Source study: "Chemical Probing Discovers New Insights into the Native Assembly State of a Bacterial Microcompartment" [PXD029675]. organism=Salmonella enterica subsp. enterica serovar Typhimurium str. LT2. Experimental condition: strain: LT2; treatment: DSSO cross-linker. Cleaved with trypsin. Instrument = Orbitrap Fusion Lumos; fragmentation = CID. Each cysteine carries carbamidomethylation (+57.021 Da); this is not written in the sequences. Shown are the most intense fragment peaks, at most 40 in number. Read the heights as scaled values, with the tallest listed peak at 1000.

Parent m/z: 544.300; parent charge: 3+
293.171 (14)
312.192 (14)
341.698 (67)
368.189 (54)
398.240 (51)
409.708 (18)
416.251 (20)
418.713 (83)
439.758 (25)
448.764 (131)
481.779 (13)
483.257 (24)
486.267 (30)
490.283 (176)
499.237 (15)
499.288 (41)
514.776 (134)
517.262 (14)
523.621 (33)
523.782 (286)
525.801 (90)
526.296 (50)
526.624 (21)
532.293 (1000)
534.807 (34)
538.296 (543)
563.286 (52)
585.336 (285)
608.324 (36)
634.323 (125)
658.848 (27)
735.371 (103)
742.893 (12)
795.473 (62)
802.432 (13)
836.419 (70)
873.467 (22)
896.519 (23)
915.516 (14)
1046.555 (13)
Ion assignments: 416.25 = y4+; 563.29 = y5+; 634.32 = y6+; 735.37 = y7+; 368.19 = y7++; 836.42 = y8+; 418.71 = y8++; 1046.56 = y10+; 523.78 = y10++; 486.27 = b4+; 585.34 = b5+; 293.17 = b5++; 341.70 = b6++; 795.47 = b7+; 398.24 = b7++; 896.52 = b8+; 448.76 = b8++; 499.29 = b9++; 534.81 = b10++; 608.32 = b11++; 658.85 = b12++; 742.89 = b14++; 409.71 = y8-H2O++; 514.78 = y10-H2O++; 439.76 = b8-H2O++; 490.28 = b9-H2O++; 525.80 = b10-H2O++; 526.30 = b10-NH3++; 538.30 = p-H2O+++; 312.19 = int(PLT)
Proposed sequence: RSEIVPLTTAM(ox)TPAK [secure, 99%]
Elemental formula: C70H123N19O23S | Calculated mass: 1629.8760 Da | Intensity explained: 70% | Bonds covered: 10 of 14 | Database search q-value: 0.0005 | Order taken from the database: R1-I4, P13-A14